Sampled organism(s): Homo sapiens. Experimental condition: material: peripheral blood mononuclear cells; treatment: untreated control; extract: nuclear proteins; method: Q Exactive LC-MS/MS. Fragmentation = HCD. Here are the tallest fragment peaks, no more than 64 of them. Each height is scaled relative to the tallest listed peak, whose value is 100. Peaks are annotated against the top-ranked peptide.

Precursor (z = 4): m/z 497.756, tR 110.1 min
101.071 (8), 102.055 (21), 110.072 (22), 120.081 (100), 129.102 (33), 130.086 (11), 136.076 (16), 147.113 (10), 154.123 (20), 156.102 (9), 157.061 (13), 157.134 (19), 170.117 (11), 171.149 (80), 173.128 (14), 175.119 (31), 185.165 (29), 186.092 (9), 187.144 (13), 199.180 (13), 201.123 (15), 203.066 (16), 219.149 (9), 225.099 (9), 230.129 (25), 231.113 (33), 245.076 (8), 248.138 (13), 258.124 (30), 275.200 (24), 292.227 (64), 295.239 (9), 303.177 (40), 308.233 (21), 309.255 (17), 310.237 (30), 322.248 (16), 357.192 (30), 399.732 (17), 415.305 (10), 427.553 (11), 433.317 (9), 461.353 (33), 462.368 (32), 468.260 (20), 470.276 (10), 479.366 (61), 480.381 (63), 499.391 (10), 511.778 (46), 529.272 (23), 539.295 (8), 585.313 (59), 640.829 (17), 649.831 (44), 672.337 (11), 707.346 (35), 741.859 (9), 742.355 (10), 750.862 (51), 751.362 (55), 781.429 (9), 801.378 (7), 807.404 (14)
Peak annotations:
101.071,a1
102.055,E immonium
110.072,H immonium
120.081,F immonium
173.128,internal LS-CO
175.119,y1
201.123,internal LS
203.066,internal SD
225.099,internal SH
245.076,internal DE
248.138,a2
258.124,b2-H2O
303.177,y2
357.192,b3-H2O
399.732,y6++
468.260,y7++
470.276,b4-H2O
511.778,y8++
529.272,y4
585.313,y9++
640.829,y10-H2O++
649.831,y10++
672.337,b6-H2O
707.346,y11++
741.859,y12-H2O++
742.355,y12-NH3++
750.862,y12++
751.362,y12++ isotope
781.429,y6-NH3
801.378,b7-H2O
807.404,y13++
ID: QFVLSDEFSHLRPEQR
Confidence: secure, 99%
Calculated monoisotopic mass: 1986.9912 Da; Share of listed intensity explained: 51%; Bonds covered: 11 of 15; Protein match: Structural maintenance of chromosomes protein 3 (SMC3, Q9UQE7); Protein positions: 46-61; Taxon: Homo sapiens; Precursor neutral mass: 1986.995 Da; Residues the ladder does not order: Q1-V3, L11-R12, P13-E14